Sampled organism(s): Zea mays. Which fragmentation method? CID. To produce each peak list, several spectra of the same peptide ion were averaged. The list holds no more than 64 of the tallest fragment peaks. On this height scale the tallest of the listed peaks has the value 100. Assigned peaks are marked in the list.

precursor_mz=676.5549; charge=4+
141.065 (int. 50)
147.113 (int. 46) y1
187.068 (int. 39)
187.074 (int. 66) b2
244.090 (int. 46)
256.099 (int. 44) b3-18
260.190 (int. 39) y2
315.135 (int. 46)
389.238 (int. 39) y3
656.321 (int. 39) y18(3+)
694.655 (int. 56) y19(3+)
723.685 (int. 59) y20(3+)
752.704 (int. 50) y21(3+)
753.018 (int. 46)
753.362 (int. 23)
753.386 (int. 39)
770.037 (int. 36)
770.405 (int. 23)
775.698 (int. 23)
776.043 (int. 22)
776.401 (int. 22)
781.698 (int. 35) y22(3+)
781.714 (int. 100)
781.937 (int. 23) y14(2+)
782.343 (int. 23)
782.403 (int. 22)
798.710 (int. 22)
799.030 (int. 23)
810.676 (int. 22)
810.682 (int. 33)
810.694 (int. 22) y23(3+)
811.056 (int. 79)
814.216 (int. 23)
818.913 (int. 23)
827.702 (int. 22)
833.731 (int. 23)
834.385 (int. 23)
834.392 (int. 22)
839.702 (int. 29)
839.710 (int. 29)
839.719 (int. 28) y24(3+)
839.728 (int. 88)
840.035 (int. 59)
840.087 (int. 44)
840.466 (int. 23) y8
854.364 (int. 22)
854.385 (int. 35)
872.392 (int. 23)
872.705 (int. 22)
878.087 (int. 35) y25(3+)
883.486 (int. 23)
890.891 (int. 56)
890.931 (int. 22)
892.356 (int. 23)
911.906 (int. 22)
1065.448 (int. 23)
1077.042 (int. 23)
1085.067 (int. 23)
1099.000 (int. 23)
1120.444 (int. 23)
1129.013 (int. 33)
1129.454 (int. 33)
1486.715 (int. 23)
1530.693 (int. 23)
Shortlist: {"ADSSSSSDSDSDERPRPSAPPADELK": "high"}
Modified residues: none
Intensity explained: 27%
Bonds covered: 13 of 25
Residues the ladder does not order: S9-D12, E13-S18, A19-D23